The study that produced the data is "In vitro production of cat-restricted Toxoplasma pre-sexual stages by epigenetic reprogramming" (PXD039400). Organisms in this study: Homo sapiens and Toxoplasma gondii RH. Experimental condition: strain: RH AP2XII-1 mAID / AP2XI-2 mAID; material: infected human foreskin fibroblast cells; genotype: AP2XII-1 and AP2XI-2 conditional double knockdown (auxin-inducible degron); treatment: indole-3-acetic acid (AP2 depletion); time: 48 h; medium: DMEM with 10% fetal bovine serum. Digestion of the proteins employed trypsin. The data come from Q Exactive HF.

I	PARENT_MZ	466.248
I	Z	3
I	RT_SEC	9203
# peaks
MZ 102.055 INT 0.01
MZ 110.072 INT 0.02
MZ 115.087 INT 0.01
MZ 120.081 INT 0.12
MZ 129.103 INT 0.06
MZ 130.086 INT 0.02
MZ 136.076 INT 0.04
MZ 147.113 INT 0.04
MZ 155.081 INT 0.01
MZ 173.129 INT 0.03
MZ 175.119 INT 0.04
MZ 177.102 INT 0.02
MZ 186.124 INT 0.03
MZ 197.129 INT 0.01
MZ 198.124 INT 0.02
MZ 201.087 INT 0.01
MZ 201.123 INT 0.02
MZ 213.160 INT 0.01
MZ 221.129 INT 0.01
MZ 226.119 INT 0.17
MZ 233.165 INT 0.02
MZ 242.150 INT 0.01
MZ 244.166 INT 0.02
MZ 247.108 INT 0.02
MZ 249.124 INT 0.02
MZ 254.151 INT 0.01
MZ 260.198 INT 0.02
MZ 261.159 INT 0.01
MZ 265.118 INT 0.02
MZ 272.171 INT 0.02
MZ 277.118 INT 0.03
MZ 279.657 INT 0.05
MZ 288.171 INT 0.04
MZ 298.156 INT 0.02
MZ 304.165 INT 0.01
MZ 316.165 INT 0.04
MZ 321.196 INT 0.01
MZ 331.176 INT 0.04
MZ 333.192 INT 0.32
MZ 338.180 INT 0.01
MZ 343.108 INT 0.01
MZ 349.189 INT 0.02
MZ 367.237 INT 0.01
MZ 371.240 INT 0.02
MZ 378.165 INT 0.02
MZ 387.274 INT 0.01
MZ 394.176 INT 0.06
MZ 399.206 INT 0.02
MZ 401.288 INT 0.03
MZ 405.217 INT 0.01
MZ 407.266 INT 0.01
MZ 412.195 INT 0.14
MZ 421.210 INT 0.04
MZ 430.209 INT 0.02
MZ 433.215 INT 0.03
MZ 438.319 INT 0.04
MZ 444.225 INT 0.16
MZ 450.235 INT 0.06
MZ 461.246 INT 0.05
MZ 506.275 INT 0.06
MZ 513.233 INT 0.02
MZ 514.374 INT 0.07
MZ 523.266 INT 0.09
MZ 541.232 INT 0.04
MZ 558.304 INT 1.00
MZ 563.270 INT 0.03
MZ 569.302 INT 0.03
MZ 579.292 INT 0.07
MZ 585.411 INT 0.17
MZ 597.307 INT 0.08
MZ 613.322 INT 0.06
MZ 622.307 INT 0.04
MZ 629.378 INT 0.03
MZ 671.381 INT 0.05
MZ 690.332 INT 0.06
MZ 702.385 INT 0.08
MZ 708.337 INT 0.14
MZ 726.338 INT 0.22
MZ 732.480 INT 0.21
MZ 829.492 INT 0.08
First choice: GKYTFELPQWK (very high)
PTMs: none; Elemental formula: C68H97N15O17; Theoretical neutral mass: 1395.7187 Da; Matched intensity: 65%; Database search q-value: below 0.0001; Precursor neutral mass: 1395.722 Da; Order not shown by the fragments: G1-K2
Explained peaks:
- 558.304: y4
- 333.192: y2
- 726.338: b6
- 226.119: int PQ
- 444.225: y3-NH3
- 708.337: b6-H2O
- 412.195: int PQW
- 120.081: immonium F
- 597.307: b5
- 579.292: b5-H2O
- 450.235: b4
- 129.103: y1-H2O
- 461.246: y3
- 671.381: y5
- 279.657: y4++
- 136.076: immonium Y
- 331.176: b3-H2O
- 541.232: int YTFE
- 147.113: y1
- 316.165: y2-NH3
- 277.118: int FE
- 186.124: b2
- 433.215: b4-NH3
- 198.124: int PQ-CO
- 265.118: int YT
- 249.124: int TF
- 130.086: y1-NH3
- 349.189: b3
- 247.108: int YT-H2O
- 378.165: int TFE
- 221.129: int TF-CO
- 321.196: a3
- 102.055: immonium E